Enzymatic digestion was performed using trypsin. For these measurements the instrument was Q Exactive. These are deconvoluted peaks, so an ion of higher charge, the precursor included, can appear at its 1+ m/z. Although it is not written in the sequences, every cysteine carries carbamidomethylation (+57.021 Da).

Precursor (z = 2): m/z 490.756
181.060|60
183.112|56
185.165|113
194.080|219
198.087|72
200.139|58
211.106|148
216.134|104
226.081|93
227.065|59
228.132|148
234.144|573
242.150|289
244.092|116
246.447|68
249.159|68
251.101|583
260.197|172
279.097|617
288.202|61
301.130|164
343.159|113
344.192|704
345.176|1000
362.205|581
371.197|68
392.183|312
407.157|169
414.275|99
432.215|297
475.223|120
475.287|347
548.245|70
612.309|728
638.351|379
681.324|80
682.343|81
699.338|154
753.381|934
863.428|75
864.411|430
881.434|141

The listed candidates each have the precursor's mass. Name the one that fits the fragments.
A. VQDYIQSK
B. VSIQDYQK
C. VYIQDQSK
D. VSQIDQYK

A, peptide VQDYIQSK. Per candidate, the matched b and y ions number 8 for A, 2 for B, 3 for C and 1 for D.

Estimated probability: 99%
Marked peaks: 234.144 [y2], 362.205 [y3], 475.287 [y4], 638.351 [y5], 753.381 [y6], 881.434 [y7], 228.132 [b2], 343.159 [b3], 216.134 [y2-H2O], 344.192 [y3-H2O], 345.176 [y3-NH3], 863.428 [y7-H2O], 864.411 [y7-NH3], 432.215 [y7-H2O^2], 211.106 [b2-NH3], 200.139 [a2], 242.150 [internal IQ], 244.092 [internal QD], 251.101 [internal DY-CO], 279.097 [internal DY], 392.183 [internal DYI], 407.157 [internal QDY]